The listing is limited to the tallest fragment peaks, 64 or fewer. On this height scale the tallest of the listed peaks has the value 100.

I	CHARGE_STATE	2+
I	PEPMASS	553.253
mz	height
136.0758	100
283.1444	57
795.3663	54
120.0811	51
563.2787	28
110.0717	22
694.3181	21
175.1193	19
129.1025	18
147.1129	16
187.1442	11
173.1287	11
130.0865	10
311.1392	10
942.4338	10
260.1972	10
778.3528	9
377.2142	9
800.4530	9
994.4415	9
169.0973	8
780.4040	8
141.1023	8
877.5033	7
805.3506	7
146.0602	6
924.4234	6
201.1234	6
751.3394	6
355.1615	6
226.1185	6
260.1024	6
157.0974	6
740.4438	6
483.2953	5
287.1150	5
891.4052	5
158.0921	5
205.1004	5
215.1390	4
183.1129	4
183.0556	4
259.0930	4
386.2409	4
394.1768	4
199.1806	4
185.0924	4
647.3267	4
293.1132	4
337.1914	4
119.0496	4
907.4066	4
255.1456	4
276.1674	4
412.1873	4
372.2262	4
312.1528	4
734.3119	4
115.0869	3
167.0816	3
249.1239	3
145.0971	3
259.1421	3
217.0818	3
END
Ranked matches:
#1 YFTMGETTR (high)
Modifications: none | Chemical formula: C48H72N12O16S | Calculated mass: 1104.4910 Da | Cleavages seen: 7 of 8 | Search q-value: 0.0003 | Observed mass: 1104.491 Da | Order taken from the database: G5-E6
Peak annotations:
| m/z | ion |
|---|---|
| 120.0811 | F immonium |
| 136.0758 | Y immonium |
| 158.0921 | y1-NH3 |
| 175.1193 | y1 |
| 249.1239 | internal FT |
| 259.1421 | y2-NH3 |
| 276.1674 | y2 |
| 283.1444 | a2 |
| 311.1392 | b2 |
| 377.2142 | y3 |
| 394.1768 | b3-H2O |
| 412.1873 | b3 |
| 563.2787 | y5 |
| 694.3181 | y6 |
| 795.3663 | y7 |
| 924.4234 | y8-H2O |
| 942.4338 | y8 |

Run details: The study's record names Spodoptera frugiperda and Trichoplusia ni. Proteins were cut into peptides with trypsin. Fragment m/z values are singly charged equivalents where a charge could be assigned, and as recorded otherwise.